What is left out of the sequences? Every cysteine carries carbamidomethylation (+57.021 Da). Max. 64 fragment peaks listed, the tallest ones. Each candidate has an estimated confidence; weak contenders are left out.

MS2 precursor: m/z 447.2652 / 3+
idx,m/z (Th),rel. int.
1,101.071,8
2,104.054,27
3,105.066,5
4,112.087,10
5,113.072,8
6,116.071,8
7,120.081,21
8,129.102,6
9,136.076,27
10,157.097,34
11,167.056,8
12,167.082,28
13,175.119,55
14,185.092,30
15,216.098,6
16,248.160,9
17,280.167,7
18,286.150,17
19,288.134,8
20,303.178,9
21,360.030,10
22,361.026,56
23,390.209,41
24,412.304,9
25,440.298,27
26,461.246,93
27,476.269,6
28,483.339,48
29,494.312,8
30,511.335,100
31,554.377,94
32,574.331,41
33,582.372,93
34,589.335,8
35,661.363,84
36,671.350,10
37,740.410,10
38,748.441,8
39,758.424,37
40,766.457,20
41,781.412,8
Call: RLVAAAPSLASQR (75%) / RLVAAAPSIASQR (20%)
I/L variants: identical fragment masses.
Measured neutral mass: 1338.774 Da
Assigned peaks for the first candidate:
y1: 175.119
y2: 303.178
y3: 390.209
y4: 461.246
y5: 574.331
y6: 661.363
b4: 440.298
b5: 511.335
b6: 582.372
b8: 766.457
y2-NH3: 286.150
y7-H2O: 740.410
b5-NH3: 494.312
b8-H2O: 748.441
a4: 412.304
a5: 483.339
a6: 554.377
internal PS-CO: 157.097
internal PS-H2O: 167.082
internal PS: 185.092
internal SQ: 216.098
Q immonium: 101.071
R-NH3 immonium: 112.087

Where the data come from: Source species: Microbacterium sp. LEw-1055. Sample conditions: strain: Viu22. Digested with trypsin. For these measurements the instrument was Q Exactive HF.